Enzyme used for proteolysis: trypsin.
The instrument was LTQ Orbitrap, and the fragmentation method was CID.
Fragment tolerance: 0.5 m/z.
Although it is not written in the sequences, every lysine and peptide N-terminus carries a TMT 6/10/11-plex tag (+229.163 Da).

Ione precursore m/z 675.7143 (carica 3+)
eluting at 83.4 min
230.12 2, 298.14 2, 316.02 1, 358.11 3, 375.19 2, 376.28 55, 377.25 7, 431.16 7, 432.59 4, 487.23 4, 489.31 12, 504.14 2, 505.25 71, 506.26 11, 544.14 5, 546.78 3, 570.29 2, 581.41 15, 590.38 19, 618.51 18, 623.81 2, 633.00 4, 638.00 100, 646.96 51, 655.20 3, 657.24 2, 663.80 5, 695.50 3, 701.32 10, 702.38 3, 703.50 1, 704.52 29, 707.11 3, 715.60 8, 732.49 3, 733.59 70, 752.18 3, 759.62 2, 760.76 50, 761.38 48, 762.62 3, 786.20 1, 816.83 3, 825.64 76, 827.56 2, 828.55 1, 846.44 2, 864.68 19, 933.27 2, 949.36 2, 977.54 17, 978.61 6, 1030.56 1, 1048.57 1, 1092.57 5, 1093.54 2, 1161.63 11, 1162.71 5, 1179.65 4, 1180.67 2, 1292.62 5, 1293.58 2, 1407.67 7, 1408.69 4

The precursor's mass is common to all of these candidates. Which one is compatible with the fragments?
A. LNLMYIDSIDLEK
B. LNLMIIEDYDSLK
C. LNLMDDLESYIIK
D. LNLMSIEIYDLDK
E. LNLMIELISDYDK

LNLMYIDSIDLEK, labeled A.

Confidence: 99%
Marked peaks:
y1 +K 376.28
y2 +E 505.25
y3 +L 618.51
y4 +D 733.59
y7 +DSI 1048.57
y8 +I 1161.63
b4 701.32
b6 +YI 977.54
b6++ 489.31
b7 +D 1092.57
b7++ 546.78
b8 +S 1179.65
b8++ 590.38
b9 +I 1292.62
b9++ 646.96
b10 +D 1407.67
b10++ 704.52
b11++ +L 760.76
b12++ +E 825.64
y2-H2O 487.23
b9-H2O++ 638.00
b10-H2O++ 695.50
y8++ or b8-H2O++ 581.41
y1 M+1 377.25
y2 M+1 506.26
b4 M+1 702.38
b6 M+1 978.61
b7 M+1 1093.54
y8 M+1 1162.71
b8 M+1 1180.67
b9 M+1 1293.58
b10 M+1 1408.69